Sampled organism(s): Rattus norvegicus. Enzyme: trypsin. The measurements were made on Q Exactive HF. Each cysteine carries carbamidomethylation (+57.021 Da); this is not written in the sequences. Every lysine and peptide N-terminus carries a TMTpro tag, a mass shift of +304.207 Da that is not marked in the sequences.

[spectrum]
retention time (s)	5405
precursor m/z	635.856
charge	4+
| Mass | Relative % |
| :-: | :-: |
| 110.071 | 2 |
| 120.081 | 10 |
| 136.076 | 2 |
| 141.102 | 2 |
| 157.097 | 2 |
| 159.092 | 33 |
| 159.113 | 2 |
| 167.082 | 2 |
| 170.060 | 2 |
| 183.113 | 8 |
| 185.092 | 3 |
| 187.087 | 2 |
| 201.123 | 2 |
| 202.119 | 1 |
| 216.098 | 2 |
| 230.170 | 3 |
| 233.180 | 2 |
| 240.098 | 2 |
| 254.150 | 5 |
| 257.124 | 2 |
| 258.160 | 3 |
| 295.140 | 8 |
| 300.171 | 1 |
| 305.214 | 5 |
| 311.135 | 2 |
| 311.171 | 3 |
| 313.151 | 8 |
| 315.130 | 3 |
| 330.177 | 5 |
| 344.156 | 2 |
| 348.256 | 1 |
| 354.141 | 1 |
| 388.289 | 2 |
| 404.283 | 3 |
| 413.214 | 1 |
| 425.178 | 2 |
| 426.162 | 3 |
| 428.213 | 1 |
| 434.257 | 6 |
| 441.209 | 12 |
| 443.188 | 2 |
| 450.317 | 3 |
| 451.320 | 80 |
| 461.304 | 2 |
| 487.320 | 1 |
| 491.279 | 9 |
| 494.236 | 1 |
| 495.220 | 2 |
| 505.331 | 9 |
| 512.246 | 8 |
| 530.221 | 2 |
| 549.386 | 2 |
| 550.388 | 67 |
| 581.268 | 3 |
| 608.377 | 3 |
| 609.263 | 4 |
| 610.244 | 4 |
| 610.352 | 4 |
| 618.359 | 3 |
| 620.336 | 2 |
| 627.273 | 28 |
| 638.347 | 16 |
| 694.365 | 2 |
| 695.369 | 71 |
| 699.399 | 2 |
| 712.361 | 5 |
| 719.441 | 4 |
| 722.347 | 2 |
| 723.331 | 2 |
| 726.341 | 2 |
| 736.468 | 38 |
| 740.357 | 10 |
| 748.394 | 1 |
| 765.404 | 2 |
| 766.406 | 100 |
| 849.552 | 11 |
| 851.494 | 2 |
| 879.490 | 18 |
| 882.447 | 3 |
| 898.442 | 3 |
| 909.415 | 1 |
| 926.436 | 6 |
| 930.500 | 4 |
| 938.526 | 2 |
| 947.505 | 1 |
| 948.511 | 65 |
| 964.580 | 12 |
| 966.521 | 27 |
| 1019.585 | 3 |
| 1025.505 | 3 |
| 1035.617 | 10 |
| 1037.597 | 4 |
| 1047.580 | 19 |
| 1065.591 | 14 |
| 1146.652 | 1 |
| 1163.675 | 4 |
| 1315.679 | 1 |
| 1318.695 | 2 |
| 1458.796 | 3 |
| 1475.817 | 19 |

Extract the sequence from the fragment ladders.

Precursor m/z 635.856 at 4+ works out to 2539.395 Da neutral mass.

y fragments, read from the C-terminus, starting with one water and one proton (19.018):
y1 451.320: +432.302 = K(+304.21)
y2 550.388: +99.068 = V
y3 736.468: +186.080 = W
y4 849.552: +113.084 = L/I
y5 964.580: +115.028 = D
y6 1035.617: +71.037 = A
y7 1163.675: +128.058 = Q
y(n) 1475.817: +312.142 = an open gap
How far from the last y ion to MH+? 1064.59 = an open gap

b ions in order from the N-terminus, measured from a proton (1.007):
b1 434.257: +433.250 = E with the terminal +304.21
b2 491.279: +57.022 = G
b3 638.347: +147.068 = F
b4 695.369: +57.022 = G
b5 766.406: +71.037 = A
b6 879.490: +113.084 = L/I
b7 966.521: +87.031 = S
b8 1065.591: +99.070 = V

These singly charged ions give only part of the sequence: EGFGALSV(312.142 Da)QADLWVK. L = Leu or Ile.

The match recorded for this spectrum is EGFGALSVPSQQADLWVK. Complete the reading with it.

Gap 312.142 -> PSQ (312.143)
The whole peptide comes to 2539.393 Da, against 2539.395 measured.

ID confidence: high, 99%
Ion assignments: imm. F at 120.081; PS-28 internal at 157.097; imm. W at 159.092; PS-18 internal at 167.082; LS-18 internal at 183.113; PS internal at 185.092; LS internal at 201.123; SQ internal at 216.098; QQ internal at 257.124; PSQ-18 internal at 295.140; LW internal at 300.171; tag ion at 305.214; PSQ internal at 313.151; QAD internal at 315.130; SQQ internal at 344.156; QADL internal at 428.213; b1 at 434.257; PSQQ internal at 441.209; QQAD internal at 443.188; y1 at 451.320; b2 at 491.279; PSQQA internal at 512.246; y2 at 550.388; a3 at 610.352; b3-18 at 620.336; PSQQAD internal at 627.273; b3 at 638.347; b4 at 695.369; y3-17 at 719.441; y3 at 736.468; b5-18 at 748.394; b5 at 766.406; y4 at 849.552; a6 at 851.494; b6 at 879.490; a7 at 938.526; b7-18 at 948.511; y5 at 964.580; b7 at 966.521; y6 at 1035.617; a8 at 1037.597; b8-18 at 1047.580; b8 at 1065.591; y7-17 at 1146.652; y7 at 1163.675; y10-17 at 1458.796; y10 at 1475.817